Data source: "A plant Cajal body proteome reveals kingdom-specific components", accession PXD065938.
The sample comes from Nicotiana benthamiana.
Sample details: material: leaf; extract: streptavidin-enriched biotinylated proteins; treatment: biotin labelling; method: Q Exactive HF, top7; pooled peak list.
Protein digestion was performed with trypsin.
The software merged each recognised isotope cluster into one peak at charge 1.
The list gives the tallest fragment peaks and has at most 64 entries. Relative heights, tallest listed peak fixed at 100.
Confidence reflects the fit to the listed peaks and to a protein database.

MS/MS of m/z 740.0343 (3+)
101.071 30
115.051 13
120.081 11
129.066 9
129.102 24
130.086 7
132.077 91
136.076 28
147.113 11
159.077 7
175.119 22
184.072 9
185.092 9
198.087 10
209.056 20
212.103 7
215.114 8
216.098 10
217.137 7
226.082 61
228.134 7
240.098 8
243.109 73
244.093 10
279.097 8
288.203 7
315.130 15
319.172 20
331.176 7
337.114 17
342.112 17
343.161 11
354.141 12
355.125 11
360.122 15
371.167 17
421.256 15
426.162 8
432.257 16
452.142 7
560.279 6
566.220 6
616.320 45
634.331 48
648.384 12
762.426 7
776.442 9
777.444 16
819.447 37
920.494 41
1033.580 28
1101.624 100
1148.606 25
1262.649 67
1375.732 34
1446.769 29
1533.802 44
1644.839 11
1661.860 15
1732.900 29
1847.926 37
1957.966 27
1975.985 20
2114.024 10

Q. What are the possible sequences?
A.
1) NQQDAQSAINDLTGKW[+15.9949]LGSR [0.90]

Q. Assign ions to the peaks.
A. 175.119: y1; 319.172: y3; 432.257: y4; 634.331: y5; 762.426: y6; 819.447: y7; 920.494: y8; 1033.580: y9; 1148.606: y10; 1262.649: y11; 1375.732: y12; 1446.769: y13; 1533.802: y14; 1661.860: y15; 1732.900: y16; 1847.926: y17; 1975.985: y18; 243.109: b2; 371.167: b3; 616.320: y5-H2O; 1644.839: y15-NH3; 1957.966: y18-H2O; 226.082: b2-NH3; 354.141: b3-NH3; 215.114: a2; 159.077: internal-SA; 198.087: internal-QS-H2O; 216.098: internal-QS; 228.134: internal-IN; 244.093: internal-QD; 315.130: internal-QDA; 331.176: internal-KW[+15.9949]; 343.161: internal-IND; 101.071: immonium Q

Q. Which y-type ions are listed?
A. y1, y3, y4, y5, y6, y7, y8, y9, y10, y11, y12, y13, y14, y15, y16, y17 and y18.

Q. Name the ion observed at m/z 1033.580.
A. That's y9 at m/z 1033.580, in other words the last 9 residues (LTGKWLGSR), charge 1+.